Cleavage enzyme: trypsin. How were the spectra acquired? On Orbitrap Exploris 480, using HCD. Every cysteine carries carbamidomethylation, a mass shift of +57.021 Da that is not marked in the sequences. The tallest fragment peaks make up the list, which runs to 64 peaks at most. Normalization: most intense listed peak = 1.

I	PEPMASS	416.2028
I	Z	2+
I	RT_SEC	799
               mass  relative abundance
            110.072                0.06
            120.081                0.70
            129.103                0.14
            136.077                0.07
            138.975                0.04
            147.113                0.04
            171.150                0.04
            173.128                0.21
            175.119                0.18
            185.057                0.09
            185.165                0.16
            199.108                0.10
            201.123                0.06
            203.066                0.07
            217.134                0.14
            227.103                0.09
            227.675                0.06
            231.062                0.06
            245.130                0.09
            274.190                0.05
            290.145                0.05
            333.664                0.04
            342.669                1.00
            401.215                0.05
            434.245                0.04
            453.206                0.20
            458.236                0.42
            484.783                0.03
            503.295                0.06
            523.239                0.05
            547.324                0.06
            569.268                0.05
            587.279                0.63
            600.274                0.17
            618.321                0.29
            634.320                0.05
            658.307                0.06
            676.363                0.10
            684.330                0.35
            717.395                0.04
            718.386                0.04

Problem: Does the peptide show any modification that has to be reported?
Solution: Modifications to report: none.

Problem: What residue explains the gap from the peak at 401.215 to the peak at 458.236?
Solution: The distance between the peaks is 57.021, which fits the residue mass of glycine (G), 57.021.

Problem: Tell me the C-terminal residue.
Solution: R, that is, arginine.

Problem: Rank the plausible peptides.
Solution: FPEGPER 99%

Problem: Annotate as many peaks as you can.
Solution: imm(F) (120.081), y1 (175.119), int. PE-28 (199.108), a2 (217.134), int. PE (227.103), b2 (245.130), y6-18(2+) (333.664), y6(2+) (342.669), y3 (401.215), y4 (458.236), y5-18 (569.268), y5 (587.279), y6 (684.330)

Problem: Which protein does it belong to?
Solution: Rho guanine nucleotide exchange factor 2 (ARHGEF2, Q92974), residues 767 to 773; it is shared, with other genes numbering 1.

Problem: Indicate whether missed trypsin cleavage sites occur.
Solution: None present.

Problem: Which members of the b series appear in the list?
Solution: b2.